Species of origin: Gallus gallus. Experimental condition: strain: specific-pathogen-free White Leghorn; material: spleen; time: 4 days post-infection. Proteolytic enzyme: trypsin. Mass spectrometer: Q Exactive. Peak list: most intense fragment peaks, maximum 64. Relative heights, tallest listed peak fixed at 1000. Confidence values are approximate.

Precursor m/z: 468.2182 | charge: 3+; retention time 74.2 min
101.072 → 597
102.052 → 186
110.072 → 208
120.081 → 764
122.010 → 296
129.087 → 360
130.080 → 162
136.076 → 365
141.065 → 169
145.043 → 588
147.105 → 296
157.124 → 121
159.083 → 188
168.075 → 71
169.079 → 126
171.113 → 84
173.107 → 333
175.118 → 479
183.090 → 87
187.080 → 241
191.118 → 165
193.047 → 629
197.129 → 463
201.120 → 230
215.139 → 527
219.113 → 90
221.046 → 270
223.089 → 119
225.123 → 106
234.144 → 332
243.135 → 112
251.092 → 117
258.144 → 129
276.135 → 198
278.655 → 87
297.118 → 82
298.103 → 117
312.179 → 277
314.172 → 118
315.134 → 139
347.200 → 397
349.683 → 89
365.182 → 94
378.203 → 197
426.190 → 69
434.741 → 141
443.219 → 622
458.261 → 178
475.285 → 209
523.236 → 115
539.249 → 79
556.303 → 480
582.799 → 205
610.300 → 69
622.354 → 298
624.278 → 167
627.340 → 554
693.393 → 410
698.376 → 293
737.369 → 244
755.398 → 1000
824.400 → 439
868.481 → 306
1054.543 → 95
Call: C[Methylthio]AQGELGAALMHR [high]
Matched intensity: 40%
Cleavages seen: 9 of 12
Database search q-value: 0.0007
Peptide ends: one end was not made by the enzyme
Order taken from the database: C1-Q3, G4-E5
Interpreted peaks:
101.07 imm Q
110.07 imm H
122.01 a1+
175.12 y1+
193.05 a2+
278.66 y4++
312.18 y2+
314.17 y5++
378.20 y7++
426.19 y3-NH3+
434.74 y8++
443.22 y3+
556.30 y4+
582.80 y11-H2O++
627.34 y5+
698.38 y6+
755.40 y7+
868.48 y8+
1054.54 y10+